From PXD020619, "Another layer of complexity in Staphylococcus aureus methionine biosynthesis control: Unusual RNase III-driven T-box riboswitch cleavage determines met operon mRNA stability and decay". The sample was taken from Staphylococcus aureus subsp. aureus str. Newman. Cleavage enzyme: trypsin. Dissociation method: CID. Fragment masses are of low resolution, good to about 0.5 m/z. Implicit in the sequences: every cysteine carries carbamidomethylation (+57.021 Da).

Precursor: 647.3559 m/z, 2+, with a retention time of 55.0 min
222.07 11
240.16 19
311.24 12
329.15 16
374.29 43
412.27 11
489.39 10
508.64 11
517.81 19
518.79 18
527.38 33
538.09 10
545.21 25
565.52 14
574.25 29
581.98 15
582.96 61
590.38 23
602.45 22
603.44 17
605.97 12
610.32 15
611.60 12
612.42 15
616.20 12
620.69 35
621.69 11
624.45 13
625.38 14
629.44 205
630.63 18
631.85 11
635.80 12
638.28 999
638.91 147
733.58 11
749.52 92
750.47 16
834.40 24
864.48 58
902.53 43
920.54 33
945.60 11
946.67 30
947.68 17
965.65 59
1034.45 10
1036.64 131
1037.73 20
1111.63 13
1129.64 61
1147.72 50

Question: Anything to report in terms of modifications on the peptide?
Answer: No, there is none to report.

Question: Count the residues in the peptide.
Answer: Peptide length = 11 residues.

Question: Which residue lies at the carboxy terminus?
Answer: Residue: lysine (K).

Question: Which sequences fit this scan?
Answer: EKATDFIDKVK
Conf.: 99%

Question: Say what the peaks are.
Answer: 638.28 [p-H2O^2], 1036.64 [y(9)], 749.52 [y(6)], 1129.64 [b(10)-H2O], 582.96 [y(10)^2], 965.65 [y(8)], 864.48 [y(7)], 902.53 [b(8)-H2O], 374.29 [y(3)], 920.54 [b(8)], 527.38 [b(5)-H2O], 545.21 [b(5)], 602.45 [y(5)], 1037.73 [y(9)+i], 750.47 [y(6)+i]

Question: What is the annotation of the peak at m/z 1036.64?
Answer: The peak at m/z 1036.64 is the ion y(9), which here means the last 9 residues (ATDFIDKVK), charge 1+.

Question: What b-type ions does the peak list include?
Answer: b5 and b8.